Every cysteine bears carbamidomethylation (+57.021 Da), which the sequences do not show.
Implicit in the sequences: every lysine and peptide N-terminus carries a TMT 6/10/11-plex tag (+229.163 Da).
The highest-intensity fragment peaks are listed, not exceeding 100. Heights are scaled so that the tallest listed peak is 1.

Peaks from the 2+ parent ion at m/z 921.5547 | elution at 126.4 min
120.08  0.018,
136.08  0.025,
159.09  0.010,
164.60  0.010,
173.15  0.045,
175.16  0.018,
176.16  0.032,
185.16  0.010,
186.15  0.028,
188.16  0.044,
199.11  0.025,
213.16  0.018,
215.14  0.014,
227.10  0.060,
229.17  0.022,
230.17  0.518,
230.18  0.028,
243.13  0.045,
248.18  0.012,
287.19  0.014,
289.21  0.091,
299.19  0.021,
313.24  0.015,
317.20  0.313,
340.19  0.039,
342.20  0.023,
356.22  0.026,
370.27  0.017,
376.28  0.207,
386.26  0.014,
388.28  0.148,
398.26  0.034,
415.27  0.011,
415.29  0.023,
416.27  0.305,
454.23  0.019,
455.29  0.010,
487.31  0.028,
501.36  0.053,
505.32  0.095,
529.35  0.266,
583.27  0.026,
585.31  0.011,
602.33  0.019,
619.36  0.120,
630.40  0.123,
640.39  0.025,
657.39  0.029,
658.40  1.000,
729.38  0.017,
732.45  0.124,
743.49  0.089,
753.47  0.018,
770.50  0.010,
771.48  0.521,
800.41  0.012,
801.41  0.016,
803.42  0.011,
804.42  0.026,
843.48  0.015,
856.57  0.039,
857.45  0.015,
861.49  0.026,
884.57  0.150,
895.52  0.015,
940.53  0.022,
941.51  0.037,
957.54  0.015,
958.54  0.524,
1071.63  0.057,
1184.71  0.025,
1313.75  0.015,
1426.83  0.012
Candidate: SVLELIPELNEK
Est. probability: 0.99
Lower-ranked matches: none
PTMs: only the fixed ones
Formula: C78[13C]8H146N16[15N]2O25
Calculated monoisotopic mass: 1841.0916 Da
Share of listed intensity explained: 90%
Backbone bonds with an ion: 11 of 11
Protein's organism: Homo sapiens
Matched peaks: 185.16 int VL-CO, 199.11 int PE-CO, 213.16 int VL, 215.14 int LE-CO, 227.10 int PE, 230.17 intact tag, 243.13 int LE, 289.21 a1, 317.20 b1, 340.19 int IPE, 342.20 int VLE, 356.22 int LEL, 376.28 y1, 388.28 a2, 398.26 b2-H2O, 416.27 b2, 454.23 int PELN, 455.29 int VLEL, 487.31 y2-H2O, 501.36 a3, 505.32 y2, 529.35 b3, 583.27 int PELNE, 602.33 y3-NH3, 619.36 y3, 630.40 a4, 640.39 b4-H2O, 658.40 b4, 732.45 y4, 743.49 a5, 753.47 b5-H2O, 771.48 b5, 843.48 y5-H2O, 856.57 a6, 861.49 y5, 884.57 b6, 940.53 y6-H2O, 941.51 y6-NH3, 958.54 y6, 1071.63 y7, 1184.71 y8, 1313.75 y9, 1426.83 y10

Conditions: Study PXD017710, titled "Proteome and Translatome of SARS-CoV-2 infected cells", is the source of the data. Sample: Homo sapiens. Sample details: run type: fraction series; material: cells; fraction: 5. Proteins were cut into peptides with trypsin. Fragmentation was carried out by HCD, with Q Exactive HF as the instrument.